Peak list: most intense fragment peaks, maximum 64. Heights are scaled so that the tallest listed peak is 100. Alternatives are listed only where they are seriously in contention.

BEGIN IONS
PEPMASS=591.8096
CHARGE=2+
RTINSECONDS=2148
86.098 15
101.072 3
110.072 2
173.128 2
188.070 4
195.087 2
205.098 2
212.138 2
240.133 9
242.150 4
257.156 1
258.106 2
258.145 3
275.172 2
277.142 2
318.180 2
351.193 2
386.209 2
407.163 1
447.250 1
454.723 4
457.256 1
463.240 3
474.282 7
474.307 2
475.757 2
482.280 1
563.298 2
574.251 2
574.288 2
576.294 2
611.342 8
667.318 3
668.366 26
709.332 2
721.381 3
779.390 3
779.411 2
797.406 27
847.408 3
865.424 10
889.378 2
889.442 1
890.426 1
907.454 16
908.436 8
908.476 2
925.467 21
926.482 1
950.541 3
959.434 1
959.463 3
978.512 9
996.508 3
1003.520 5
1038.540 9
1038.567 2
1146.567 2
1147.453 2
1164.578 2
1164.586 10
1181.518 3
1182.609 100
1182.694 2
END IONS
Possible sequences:
1. GSLQEGHRLW, 0.99
Mods: none
Molecular formula: C52H79N17O15
Calculated mass: 1181.5942 Da
Precursor error: +8.9 ppm
Matched intensity: 78%
Bonds covered: 9 of 9
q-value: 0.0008
From protein: Probable RNA-binding protein 18 (RBM18, Q96H35)
Species: Homo sapiens
Precursor neutral mass: 1181.605 Da
Order taken from the database: none
Matched peaks:
mz,ion
1182.609,parent
797.406,y6
668.366,y5
925.467,y7
907.454,y7-H2O
86.098,immonium L/I
865.424,b8
1038.540,y8
978.512,b9
240.133,b3-H2O
908.436,y7-NH3
611.342,y4
474.282,y3
242.150,int(LQ)
454.723,y7-NH3++
779.390,y6-H2O
101.072,immonium Q
463.240,y7++
258.145,b3
847.408,b8-H2O
563.298,y9++
205.098,y1
195.087,int(GH)
386.209,b4
318.180,y2
110.072,immonium H
709.332,b7
457.256,y3-NH3

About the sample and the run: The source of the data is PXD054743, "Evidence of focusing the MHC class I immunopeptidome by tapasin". Species sampled: Homo sapiens. Sample conditions: strain: LCL 721.220; material: B-lymphoblast cell line; genotype: HLA-B*44:02 with tapasin; extract: MHC class I immunoaffinity purified peptides, acid eluted; fraction: 7. The peptides were not produced by a protease digestion step. Recorded on TripleTOF 5600.